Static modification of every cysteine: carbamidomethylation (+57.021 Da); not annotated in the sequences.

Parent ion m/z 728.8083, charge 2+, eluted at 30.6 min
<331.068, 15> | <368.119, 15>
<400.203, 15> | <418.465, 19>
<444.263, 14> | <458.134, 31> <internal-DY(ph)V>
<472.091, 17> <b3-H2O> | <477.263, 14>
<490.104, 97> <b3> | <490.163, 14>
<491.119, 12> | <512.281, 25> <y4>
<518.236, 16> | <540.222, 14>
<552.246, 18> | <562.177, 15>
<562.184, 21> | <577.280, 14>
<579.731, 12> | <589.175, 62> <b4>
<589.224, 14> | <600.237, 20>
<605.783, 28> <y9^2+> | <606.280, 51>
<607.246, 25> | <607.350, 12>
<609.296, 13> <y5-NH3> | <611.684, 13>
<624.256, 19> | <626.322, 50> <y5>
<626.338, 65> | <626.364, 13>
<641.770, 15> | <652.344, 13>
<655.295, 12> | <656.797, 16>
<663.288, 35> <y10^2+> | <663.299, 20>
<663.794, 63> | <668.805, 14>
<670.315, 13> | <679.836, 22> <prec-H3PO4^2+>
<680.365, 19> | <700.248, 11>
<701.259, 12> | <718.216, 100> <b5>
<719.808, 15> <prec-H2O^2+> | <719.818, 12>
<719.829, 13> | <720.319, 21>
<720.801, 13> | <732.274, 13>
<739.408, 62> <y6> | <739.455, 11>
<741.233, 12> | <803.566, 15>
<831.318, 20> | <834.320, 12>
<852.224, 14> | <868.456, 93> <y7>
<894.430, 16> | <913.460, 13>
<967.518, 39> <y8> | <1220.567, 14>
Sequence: MDY(ph)VEINIDHK
Confidence in the match: 90%
Other contenders: none close
Modifications: phosphorylation on Y3
Formula: C60H94N15O23PS
Error: -5.8 ppm
Explained intensity: 44%
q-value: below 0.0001
Residues whose order the peaks leave open: I8-K11

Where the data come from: Species: Homo sapiens. HEK293T cells expressing GFP-fused SRC kinase domain variants were compared with GFP-only control cells. Phosphopeptides were enriched and analysed by phosphoproteomics to study the effects of the variants. The sample: strain: HEK293T; material: cell lysate; extract: TiO2 phosphopeptide enrichment. The digesting enzyme was trypsin.